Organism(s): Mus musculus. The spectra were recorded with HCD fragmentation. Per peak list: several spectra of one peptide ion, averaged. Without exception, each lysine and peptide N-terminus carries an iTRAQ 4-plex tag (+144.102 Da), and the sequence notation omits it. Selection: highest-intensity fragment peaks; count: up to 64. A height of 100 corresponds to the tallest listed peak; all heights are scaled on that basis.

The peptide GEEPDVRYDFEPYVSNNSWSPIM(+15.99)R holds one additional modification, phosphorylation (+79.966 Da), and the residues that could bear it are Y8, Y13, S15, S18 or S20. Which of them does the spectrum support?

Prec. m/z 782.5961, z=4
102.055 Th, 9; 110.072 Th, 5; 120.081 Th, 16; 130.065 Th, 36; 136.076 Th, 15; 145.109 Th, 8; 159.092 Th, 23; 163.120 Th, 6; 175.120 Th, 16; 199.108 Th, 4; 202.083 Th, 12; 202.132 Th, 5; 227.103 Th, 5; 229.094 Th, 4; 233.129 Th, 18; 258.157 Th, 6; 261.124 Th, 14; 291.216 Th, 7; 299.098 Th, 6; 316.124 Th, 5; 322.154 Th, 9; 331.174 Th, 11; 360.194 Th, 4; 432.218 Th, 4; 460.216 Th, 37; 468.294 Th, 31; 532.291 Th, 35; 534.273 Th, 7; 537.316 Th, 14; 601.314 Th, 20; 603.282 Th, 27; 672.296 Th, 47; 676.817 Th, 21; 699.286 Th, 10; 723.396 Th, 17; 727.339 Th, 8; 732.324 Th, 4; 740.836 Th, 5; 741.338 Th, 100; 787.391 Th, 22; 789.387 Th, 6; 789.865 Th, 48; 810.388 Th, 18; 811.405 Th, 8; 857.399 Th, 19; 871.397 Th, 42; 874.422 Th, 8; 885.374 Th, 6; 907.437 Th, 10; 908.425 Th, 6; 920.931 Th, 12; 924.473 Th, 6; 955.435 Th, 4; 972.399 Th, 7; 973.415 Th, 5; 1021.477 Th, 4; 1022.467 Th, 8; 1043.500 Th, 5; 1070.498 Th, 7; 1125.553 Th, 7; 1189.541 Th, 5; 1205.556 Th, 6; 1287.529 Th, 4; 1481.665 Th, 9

Putting the modification on S20 matches y(5) at 699.286 and y(6) at 885.374; putting it on S18 does not. A fit to y(5) at 699.286, y(6) at 885.374 and y(7) at 972.399 is obtained with S20 and not with S15. What is seen for y(5) at 699.286, b(13)^2 at 871.397 and b(14)^2 at 920.931 fits S20 and does not fit Y13. Localized to S20: GEEPDVRYDFEPYVSNNSWS(+79.97)PIM(+15.99)R.

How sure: 0.99
Peak identities:
  102.055 imm(E)
  120.081 imm(F)
  136.076 imm(Y)
  145.109 whole tag
  159.092 imm(W)
  175.120 y(1)
  199.108 int EP-CO
  202.083 int SN
  202.132 b(1)
  227.103 int EP
  229.094 int NN
  233.129 int PY-CO
  258.157 y(2)-CH4SO
  261.124 int PY
  316.124 int SNN
  322.154 y(2)
  331.174 b(2)
  360.194 int PYV
  432.218 a(3)
  460.216 b(3)
  468.294 y(4)-CH4SO
  532.291 y(4)
  534.273 int DVRY
  601.314 y(5)-H3PO4
  603.282 b(9)^2
  672.296 b(5)
  676.817 b(10)^2
  699.286 y(5)
  732.324 y(23)^4
  741.338 b(11)^2
  787.391 y(6)-H3PO4
  789.865 b(12)^2
  871.397 b(13)^2
  874.422 y(7)-H3PO4
  885.374 y(6)
  920.931 b(14)^2
  955.435 b(15)-H2O^2
  972.399 y(7)
  973.415 y(7) M+1
  1021.477 b(16)^2
  1189.541 y(10)-H3PO4
  1205.556 b(9)
  1287.529 y(10)
  1481.665 b(11)